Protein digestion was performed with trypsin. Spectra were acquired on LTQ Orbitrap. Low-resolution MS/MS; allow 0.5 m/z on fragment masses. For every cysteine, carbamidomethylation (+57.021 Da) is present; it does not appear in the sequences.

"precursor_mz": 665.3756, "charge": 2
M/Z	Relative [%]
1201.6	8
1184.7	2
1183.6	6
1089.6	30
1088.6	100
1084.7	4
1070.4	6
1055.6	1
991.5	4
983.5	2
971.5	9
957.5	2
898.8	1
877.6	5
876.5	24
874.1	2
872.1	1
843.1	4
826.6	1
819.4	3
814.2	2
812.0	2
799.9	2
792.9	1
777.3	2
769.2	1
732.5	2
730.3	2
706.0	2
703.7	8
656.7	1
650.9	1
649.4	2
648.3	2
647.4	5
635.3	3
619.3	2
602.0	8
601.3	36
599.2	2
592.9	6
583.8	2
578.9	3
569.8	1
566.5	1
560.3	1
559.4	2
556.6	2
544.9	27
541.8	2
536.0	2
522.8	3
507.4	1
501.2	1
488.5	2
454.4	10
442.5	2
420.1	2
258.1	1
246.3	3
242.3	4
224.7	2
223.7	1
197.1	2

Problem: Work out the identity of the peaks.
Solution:
1088.6 → y10
601.3 → y11++
1089.6 → y10 isotope
544.9 → y10++
876.5 → y8
454.4 → b4
971.5 → b9
1201.6 → y11
1070.4 → y10-H2O
877.6 → y8 isotope
242.3 → b2
991.5 → y9
1084.7 → b10
246.3 → y2
819.4 → y7

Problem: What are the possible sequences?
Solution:
1. KLPDGSLMEIVK, probability 99%

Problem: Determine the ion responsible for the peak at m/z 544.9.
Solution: Peak at m/z 544.9, assigned y10++: the last 10 residues (PDGSLMEIVK), charge 2+.

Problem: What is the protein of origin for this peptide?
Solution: Enoyl-[acyl-carrier-protein] reductase [NADH] 1, chloroplastic (Os08g0327400, Q6Z0I4), residues 139 to 150; it is shared, with other genes numbering 1.